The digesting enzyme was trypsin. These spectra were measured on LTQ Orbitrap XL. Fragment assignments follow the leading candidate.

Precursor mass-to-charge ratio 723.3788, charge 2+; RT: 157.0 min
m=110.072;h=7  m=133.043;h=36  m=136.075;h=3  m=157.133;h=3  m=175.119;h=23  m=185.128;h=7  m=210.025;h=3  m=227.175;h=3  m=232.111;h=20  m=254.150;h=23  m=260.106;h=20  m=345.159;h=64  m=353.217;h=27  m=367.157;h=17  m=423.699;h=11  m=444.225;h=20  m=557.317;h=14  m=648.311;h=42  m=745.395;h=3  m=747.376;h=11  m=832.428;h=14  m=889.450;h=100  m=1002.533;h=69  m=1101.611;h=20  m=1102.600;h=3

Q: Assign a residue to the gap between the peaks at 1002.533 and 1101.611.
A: Between the peaks lies a gap of 99.078, matching valine (V), for which the residue mass is 99.068.

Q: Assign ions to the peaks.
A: y1 (175.119) | y6 (745.395) | y7 (832.428) | y9 (1002.533) | y10 (1101.611) | b2 (185.128) | b3 (345.159) | b4 (444.225) | b5 (557.317) | b9 (889.450) | a2 (157.133) | int C[+57.0215]V-CO (232.111) | int C[+57.0215]V (260.106) | imm C(cam) (133.043)

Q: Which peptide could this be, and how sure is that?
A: ALC[+57.0215]VIGSSTPVWR
Posterior probability: 99%

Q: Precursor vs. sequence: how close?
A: Error -4.6 ppm vs. calculated m/z 723.3821.

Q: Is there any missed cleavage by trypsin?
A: None were missed.

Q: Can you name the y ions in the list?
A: y1, y6, y7, y9 and y10.

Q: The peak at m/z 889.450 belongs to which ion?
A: For m/z 889.450, the assignment is b9: the first 9 residues (ALCVIGSST), charge 1+.